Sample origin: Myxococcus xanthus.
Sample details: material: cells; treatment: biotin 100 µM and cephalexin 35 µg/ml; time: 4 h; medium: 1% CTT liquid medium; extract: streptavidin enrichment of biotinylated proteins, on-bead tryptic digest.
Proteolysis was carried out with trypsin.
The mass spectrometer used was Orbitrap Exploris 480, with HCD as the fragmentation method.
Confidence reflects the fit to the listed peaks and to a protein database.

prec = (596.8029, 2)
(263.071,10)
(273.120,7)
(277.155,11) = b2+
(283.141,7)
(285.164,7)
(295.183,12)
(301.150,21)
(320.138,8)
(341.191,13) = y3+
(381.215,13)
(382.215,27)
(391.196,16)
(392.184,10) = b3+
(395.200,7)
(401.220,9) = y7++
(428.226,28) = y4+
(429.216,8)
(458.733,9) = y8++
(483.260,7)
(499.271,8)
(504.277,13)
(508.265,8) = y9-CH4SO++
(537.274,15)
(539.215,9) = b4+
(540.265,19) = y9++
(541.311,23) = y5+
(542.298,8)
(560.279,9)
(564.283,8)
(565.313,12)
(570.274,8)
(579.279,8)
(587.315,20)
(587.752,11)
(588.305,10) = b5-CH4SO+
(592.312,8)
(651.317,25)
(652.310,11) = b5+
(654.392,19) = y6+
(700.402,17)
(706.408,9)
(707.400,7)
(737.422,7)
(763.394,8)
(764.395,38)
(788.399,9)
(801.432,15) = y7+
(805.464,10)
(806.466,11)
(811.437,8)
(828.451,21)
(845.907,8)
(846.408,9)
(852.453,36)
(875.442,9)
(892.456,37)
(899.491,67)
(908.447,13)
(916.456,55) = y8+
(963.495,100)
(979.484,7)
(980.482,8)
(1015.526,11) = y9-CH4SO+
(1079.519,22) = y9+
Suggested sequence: IYDM(+15.99)ILSHGK
Assignment confidence: 99%
Modified residues: oxidation on M4
Molecular formula: C53H85N13O16S
Calculated mass: 1191.5958 Da
Precursor mass error: -3.8 ppm
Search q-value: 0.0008
Precursor neutral mass: 1191.591 Da
Order taken from the database: H8-K10